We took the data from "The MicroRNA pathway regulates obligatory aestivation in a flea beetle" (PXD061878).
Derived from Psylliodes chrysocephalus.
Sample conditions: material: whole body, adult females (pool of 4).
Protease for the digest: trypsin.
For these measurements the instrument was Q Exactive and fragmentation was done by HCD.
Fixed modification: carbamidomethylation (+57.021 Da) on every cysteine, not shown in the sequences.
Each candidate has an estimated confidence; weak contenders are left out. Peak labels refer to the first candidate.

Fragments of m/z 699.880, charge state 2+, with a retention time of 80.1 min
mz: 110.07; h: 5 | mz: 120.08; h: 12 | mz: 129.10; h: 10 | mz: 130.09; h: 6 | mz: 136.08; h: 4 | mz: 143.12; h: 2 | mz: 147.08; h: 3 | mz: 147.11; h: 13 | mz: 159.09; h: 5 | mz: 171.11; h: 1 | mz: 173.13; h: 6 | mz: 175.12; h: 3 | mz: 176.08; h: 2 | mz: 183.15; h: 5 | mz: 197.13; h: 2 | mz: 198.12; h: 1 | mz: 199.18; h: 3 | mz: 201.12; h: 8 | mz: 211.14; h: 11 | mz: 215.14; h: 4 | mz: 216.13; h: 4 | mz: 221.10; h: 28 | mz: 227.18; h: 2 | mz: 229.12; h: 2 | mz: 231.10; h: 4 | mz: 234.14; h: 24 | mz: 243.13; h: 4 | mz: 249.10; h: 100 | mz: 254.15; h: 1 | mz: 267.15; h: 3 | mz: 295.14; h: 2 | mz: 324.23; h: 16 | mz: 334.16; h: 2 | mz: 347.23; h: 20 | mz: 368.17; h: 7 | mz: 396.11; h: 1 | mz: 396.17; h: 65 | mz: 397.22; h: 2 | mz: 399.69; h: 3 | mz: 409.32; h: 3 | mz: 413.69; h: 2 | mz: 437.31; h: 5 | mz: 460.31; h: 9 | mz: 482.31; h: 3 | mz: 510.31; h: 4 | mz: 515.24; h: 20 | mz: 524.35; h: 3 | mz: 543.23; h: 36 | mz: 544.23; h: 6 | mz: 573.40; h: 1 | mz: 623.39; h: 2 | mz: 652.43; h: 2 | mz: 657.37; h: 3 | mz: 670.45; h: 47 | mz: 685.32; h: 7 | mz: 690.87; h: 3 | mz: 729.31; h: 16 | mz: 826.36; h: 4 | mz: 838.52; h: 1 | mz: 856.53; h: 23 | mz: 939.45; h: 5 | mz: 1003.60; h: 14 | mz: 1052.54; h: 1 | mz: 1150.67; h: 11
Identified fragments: y1+ +K = 147.11, y2+ +S = 234.14, y3+ +L = 347.23, y4+ +I = 460.31, y5+ +L = 573.40, y6+ +P = 670.45, y7+ +W = 856.53, y8+ +F = 1003.60, y9+ +F = 1150.67, b2+ +[Gln->pyro-Glu]-QH = 249.10, b3+ +F = 396.17, b4+ +F = 543.23, b5+ +W = 729.31, b6+ +P = 826.36, b6++ = 413.69, b7+ +L = 939.45, b8+ +I = 1052.54, y1-H2O+ = 129.10, y1-NH3+ = 130.09, y2-H2O+ = 216.13, y6-H2O+ = 652.43, y7-H2O+ = 838.52, a2+ = 221.10, a3+ = 368.17, a4+ = 515.24, int(LS-CO) = 173.13, int(PL-CO) = 183.15, int(LI-CO) = 199.18, int(LS) = 201.12, int(PL) = 211.14, int(LI) = 227.18, int(FF-CO) = 267.15, int(FF) = 295.14, int(PLI) = 324.23, int(FW) = 334.16, int(WPL) = 397.22, int(PLIL) = 437.31, int(PLILS) = 524.35, H immonium = 110.07, F immonium = 120.08, W immonium = 159.09
Candidate peptides:
- [Gln->pyro-Glu]-QHFFWPLILSK: secure, 99%
Modified residues: cyclisation to pyroglutamate on the N-terminus | Formula: C72H99N15O14 | Matched intensity: 89% | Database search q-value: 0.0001 | Protein: PROP1-like PPR domain-containing protein (PSYICH_LOCUS3063, A0A9P0CKM2) | Residues: 419-429 | Order not shown by the fragments: Q1-H2